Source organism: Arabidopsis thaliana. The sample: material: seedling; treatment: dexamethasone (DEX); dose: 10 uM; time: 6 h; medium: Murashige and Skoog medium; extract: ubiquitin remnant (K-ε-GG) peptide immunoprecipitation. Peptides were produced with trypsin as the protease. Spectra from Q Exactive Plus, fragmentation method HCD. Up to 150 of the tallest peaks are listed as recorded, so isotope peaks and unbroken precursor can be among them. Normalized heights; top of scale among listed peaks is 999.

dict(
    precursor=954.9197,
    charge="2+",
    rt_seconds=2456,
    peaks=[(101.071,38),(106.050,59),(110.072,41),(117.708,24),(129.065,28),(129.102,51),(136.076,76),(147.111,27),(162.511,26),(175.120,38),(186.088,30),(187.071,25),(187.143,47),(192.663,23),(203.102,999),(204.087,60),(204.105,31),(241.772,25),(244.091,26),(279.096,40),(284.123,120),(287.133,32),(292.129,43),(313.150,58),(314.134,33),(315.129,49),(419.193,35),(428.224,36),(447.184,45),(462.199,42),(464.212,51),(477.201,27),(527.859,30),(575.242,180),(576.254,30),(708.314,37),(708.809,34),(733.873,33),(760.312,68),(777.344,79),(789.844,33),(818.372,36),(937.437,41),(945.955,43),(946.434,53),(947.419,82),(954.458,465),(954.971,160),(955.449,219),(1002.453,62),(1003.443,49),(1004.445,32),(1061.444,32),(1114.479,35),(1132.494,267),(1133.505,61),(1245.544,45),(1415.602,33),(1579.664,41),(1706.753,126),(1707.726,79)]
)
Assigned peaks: 106.050 [y1], 203.102 [y2], 777.344 [y7], 129.065 [b2], 186.088 [b3], 315.129 [b4], 462.199 [b5], 947.419 [b9], 1061.444 [b11], 1132.494 [b12], 1415.602 [b15], 708.314 [b15^2], 789.844 [b16^2], 1706.753 [b17], 313.150 [y3-H2O], 314.134 [y3-NH3], 477.201 [y4-NH3], 760.312 [y7-NH3], 1114.479 [b12-H2O], 101.071 [a2], 287.133 [a4], 187.071 [GE internal], 244.091 [GGE internal], 279.096 [DY internal], 284.123 [PAD internal], 292.129 [YQ internal], 428.224 [K[+114.0429]GGA internal], 447.184 [PADY internal], 575.242 [PADYQ internal], 136.076 [Y immonium], 204.105 [y2 iso1], 1133.505 [b12 iso1]
Sequences that fit:
- AGGEFGGEK[+114.0429]GGAPADYQPS (0.99)
Modified residues: a diglycine remnant of ubiquitin on K9 | Molecular formula: C81H117N23O31 | Monoisotopic mass: 1907.8286 Da | Mass error: -2.0 ppm | Matched intensity: 60%